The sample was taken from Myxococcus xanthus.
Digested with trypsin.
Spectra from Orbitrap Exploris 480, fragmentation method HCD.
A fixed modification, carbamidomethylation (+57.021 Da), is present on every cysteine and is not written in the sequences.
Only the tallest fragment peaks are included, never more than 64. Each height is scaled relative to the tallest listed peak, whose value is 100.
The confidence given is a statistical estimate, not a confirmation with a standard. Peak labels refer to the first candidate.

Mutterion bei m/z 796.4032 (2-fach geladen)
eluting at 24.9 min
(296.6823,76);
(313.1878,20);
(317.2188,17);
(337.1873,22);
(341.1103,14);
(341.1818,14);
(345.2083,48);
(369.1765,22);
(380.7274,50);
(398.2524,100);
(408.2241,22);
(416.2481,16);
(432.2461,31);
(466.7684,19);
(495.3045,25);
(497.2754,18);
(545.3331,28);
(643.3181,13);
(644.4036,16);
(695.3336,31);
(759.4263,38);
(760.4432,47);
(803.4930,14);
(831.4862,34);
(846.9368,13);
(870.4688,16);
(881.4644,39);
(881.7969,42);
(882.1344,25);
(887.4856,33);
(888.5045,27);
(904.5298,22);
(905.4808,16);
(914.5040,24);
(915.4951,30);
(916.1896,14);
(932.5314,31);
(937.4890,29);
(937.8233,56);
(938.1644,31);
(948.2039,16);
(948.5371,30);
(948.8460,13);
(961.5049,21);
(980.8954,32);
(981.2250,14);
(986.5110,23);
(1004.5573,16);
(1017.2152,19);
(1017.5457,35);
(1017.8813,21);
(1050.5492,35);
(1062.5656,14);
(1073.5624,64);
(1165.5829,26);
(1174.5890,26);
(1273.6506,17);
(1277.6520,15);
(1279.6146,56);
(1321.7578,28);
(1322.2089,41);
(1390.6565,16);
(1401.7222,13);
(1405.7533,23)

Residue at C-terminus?
That is lysine (K).

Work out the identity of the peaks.
317.2188: y3 +VAK | 432.2461: y4 +D | 545.3331: y5 +L | 644.4036: y6 +V | 759.4263: y7 +D | 887.4856: y8 +Q | 1050.5492: y9 +Y | 1165.5829: y10 +D | 1279.6146: y11 +N | 313.1878: b3 +ALQ | 1390.6565: y12-NH3 | 695.3336: y12-H2O^2+

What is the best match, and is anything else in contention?
ALQNDYQDVLDVAK
Estimated probability: 0.99
Lower-ranked matches: none

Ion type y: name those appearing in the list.
y3, y4, y5, y6, y7, y8, y9, y10 and y11.

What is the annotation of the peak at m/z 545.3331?
Peak at m/z 545.3331, assigned y5: the last 5 residues (LDVAK), charge 1+.

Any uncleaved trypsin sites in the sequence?
None.

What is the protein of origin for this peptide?
Potassium binding protein Kbp (BHS09_27420, A0AAE6G4D9), residues 2 to 15.